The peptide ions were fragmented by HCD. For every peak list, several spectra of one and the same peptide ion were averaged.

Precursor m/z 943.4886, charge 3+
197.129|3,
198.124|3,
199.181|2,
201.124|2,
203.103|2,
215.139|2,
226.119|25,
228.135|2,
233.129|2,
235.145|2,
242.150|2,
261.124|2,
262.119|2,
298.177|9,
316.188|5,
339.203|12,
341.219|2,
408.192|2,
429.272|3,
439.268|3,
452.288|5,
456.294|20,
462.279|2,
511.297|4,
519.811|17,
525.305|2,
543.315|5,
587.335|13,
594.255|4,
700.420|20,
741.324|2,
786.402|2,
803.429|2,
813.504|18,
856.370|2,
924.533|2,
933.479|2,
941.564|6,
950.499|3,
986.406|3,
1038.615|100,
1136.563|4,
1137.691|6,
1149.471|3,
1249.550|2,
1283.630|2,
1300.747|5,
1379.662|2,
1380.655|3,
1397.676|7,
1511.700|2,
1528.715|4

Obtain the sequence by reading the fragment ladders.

A neutral mass of 2827.444 Da follows from the precursor at m/z 943.4886 with charge 3+.

Starting from water plus a proton (19.018), the y series reads from the C-terminus:
y ion 456.294: +437.276 = a stretch that the mass alone does not identify
y ion 587.335: +131.041 = M
y ion 700.420: +113.085 = L/I
y ion 813.504: +113.084 = L/I
y ion 941.564: +128.060 = Q
y ion 1038.615: +97.051 = P
y ion 1137.691: +99.076 = V
y ion 1300.747: +163.056 = Y
MH+ - last y ion: 1527.70 = a stretch that the mass alone does not identify

Reading the b ions from the N-terminus, with a proton (1.007) as the start:
b2 203.103: +202.096 = maybe A + M, or C + V, or T + T; order not shown
b3 316.188: +113.085 = L/I
b4 429.272: +113.084 = L/I
b5 543.315: +114.043 = N
b7 803.429: +260.114 = maybe L/I + M(+15.99), or P + Y; order not shown
b8 950.499: +147.070 = F
b ion 1136.563: +186.064 = maybe W, or A + D, or E + G; order not shown
b ion 1283.630: +147.067 = F
b ion 1397.676: +114.046 = a mass that would fit N, or G + G
b ion 1528.715: +131.039 = M

Result: <gap 202.096>LLN<gap 260.114>F<gap 186.064>F<gap 114.046>MYVPQLLM<gap 437.276>, incomplete where a mass is shown. L is written for L/I.

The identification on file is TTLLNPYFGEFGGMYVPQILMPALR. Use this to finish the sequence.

202.096 = TT (calculated 202.095)
260.114 = PY (calculated 260.116)
186.064 = GE (calculated 186.064)
114.046 = GG (calculated 114.043)
437.276 = PALR (calculated 437.275)
Calculated mass 2827.444 Da; observed 2827.444 Da.

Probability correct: 0.99
Fragment assignments:
| m/z | ion |
|---|---|
| 456.29 | y_4 |
| 587.34 | y_5 |
| 700.42 | y_6 |
| 813.50 | y_7 |
| 941.56 | y_8 |
| 1038.62 | y_9 |
| 519.81 | y_9++ |
| 1137.69 | y_10 |
| 1300.75 | y_11 |
| 203.10 | b_2 |
| 316.19 | b_3 |
| 429.27 | b_4 |
| 543.32 | b_5 |
| 803.43 | b_7 |
| 950.50 | b_8 |
| 1136.56 | b_10 |
| 1283.63 | b_11 |
| 1397.68 | b_13 |
| 1528.72 | b_14 |
| 439.27 | y_4-NH3 |
| 924.53 | y_8-NH3 |
| 511.30 | y_9-NH3++ |
| 298.18 | b_3-H2O |
| 525.31 | b_5-H2O |
| 786.40 | b_7-NH3 |
| 933.48 | b_8-NH3 |
| 1379.66 | b_13-H2O |
| 1380.66 | b_13-NH3 |
| 1511.70 | b_14-NH3 |
| 197.13 | VP internal |
| 198.12 | PQ-CO internal |
| 215.14 | TL internal |
| 226.12 | PQ internal |
| 228.14 | LN internal |
| 233.13 | PY-CO internal |
| 242.15 | QI internal |
| 261.12 | PY internal |
| 262.12 | FGG internal |
| 339.20 | PQI internal |
| 341.22 | LLN internal |
| 408.19 | PYF internal |
| 452.29 | PQIL internal |
| 594.26 | PYFGE internal |
| 741.32 | PYFGEF internal |